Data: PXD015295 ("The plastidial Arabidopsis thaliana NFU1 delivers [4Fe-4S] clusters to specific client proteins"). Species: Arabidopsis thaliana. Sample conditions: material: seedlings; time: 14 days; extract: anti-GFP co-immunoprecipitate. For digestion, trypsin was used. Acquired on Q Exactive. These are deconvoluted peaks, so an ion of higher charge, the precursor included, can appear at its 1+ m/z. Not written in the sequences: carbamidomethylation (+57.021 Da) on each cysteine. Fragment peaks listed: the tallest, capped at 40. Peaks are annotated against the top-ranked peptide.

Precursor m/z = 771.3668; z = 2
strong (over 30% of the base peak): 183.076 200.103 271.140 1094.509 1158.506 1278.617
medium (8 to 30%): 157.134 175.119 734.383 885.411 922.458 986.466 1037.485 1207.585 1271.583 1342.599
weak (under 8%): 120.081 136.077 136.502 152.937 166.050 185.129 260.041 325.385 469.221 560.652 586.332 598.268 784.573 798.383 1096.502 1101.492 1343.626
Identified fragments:
| m/z | ion |
|---|---|
| 120.081 | imm. F |
| 157.134 | internal AL-CO |
| 175.119 | y1 |
| 183.076 | b2-NH3 |
| 185.129 | internal AL |
| 200.103 | b2 |
| 271.140 | b3 |
| 469.221 | y3 |
| 598.268 | y4 |
| 734.383 | y6-CH4SO |
| 798.383 | y6 |
| 885.411 | y7 |
| 922.458 | y8-CH4SO |
| 986.466 | y8 |
| 1037.485 | y9-CH4SO |
| 1094.509 | y10-CH4SO |
| 1101.492 | y9 |
| 1158.506 | y10 |
| 1271.583 | y11 |
Hits:
#1 AQALGDTSSLEFM[Oxidation]R [99%]
Monoisotopic mass: 1540.7192 Da; Precursor error: -0.1 ppm; Cleavages seen: 10 of 13; Observed mass: 1540.719 Da; Residues whose order the peaks leave open: A1-Q2, S9-L10, F12-M13